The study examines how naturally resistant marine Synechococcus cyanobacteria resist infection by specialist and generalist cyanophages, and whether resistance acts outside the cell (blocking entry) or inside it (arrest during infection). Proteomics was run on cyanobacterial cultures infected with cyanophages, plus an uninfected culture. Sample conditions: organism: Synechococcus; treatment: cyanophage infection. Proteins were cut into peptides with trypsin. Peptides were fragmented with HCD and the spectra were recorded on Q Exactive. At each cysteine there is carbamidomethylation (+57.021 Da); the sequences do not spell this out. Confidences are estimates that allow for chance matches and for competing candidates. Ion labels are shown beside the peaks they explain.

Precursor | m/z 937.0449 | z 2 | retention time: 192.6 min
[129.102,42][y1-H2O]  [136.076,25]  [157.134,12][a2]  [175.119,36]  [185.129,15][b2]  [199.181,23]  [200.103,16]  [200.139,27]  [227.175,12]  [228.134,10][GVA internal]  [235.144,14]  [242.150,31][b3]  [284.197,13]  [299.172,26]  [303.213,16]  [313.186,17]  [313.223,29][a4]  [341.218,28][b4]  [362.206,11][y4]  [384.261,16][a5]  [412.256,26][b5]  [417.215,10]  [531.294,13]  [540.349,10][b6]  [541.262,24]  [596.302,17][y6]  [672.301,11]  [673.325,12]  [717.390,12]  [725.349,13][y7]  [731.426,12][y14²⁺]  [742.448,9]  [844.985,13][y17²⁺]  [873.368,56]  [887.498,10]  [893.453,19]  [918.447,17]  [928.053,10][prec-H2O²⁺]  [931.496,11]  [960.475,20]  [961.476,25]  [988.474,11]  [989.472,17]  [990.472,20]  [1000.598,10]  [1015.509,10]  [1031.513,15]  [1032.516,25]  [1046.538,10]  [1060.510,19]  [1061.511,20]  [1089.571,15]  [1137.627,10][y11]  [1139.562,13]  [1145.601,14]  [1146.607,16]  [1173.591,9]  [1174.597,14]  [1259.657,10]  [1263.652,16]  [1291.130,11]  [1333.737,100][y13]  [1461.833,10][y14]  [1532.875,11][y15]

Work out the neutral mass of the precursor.
1872.075 Da. Working: subtract the proton mass 1.00728 from the m/z, then multiply by 2.

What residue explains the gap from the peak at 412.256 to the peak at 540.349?
A gap of 128.093 fits lysine (K), residue mass 128.095.

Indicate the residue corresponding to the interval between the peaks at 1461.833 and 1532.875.
With a residue mass of 71.037, alanine (A) matches the gap of 71.042.

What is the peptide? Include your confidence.
AIGVAKPVSILVESFGTGK 0.99

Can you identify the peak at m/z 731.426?
The ion at m/z 731.426 is y14²⁺, corresponding to the last 14 residues (KPVSILVESFGTGK), charge 2+.

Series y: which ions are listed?
y4, y6, y7, y11, y13, y14, y15 and y17.

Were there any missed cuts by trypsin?
Zero.

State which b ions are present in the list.
b2, b3, b4, b5 and b6.